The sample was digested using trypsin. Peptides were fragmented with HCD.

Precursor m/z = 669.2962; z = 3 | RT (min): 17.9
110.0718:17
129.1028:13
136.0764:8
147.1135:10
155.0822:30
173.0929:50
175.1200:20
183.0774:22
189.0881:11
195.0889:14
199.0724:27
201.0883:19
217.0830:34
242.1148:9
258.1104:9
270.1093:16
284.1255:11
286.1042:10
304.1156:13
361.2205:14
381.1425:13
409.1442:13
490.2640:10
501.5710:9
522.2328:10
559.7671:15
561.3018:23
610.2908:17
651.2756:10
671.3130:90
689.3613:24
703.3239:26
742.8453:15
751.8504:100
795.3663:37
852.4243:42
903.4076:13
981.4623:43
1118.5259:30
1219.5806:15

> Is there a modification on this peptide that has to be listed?
No modification to report.

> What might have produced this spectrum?
1. EASESPGETHEYQAEVSR, 0.99

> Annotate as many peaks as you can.
- y(13)++, 751.8504
- a(2)+, 173.0929
- y(8)+, 981.4623
- y(7)+, 852.4243
- y(14)++, 795.3663
- internal-SE, 217.0830
- y(9)+, 1118.5259
- internal-PG, 155.0822
- internal-SE-H2O, 199.0724
- y(12)++, 703.3239
- y(6)+, 689.3613
- y(5)+, 561.3018
- b(2)-H2O+, 183.0774
- y(1)+, 175.1200
- b(2)+, 201.0883
- y(10)++, 610.2908
- immonium H, 110.0718
- b(3)-H2O+, 270.1093
- y(13)-H2O++, 742.8453
- y(10)+, 1219.5806
- y(9)++, 559.7671
- y(3)+, 361.2205
- internal-SES, 304.1156
- y(16)++, 903.4076
- internal-PGE, 284.1255
- internal-SE-CO, 189.0881
- internal-PGETH, 522.2328
- internal-PGETHE, 651.2756
- y(4)+, 490.2640
- internal-SES-H2O, 286.1042
- internal-SPG, 242.1148
- immonium Y, 136.0764

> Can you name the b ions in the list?
b2.

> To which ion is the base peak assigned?
Ion: y(13)++. m/z: 751.8504. Corresponds to the last 13 residues (PGETHEYQAEVSR), charge 2+.